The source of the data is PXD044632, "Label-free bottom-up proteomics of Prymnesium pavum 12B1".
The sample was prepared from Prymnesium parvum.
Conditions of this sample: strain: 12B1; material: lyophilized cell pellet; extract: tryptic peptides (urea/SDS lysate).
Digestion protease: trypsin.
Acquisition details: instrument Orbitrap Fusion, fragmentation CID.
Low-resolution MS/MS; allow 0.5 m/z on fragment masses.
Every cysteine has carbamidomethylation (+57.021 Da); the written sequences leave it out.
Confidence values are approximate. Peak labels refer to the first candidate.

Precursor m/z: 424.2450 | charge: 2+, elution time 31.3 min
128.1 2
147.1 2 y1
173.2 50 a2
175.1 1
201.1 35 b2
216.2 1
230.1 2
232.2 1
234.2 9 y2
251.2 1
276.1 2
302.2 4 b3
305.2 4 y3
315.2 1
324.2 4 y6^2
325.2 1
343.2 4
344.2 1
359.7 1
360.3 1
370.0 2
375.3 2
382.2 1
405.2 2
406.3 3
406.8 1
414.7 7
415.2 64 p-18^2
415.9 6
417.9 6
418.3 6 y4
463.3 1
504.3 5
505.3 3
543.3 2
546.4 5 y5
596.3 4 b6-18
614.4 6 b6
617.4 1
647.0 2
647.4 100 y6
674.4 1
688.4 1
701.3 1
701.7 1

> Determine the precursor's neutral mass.
Taking the proton mass 1.00728 off the m/z and then multiplying by 2 gives 846.475 Da.

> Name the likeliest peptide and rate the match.
SITQLASK (0.99)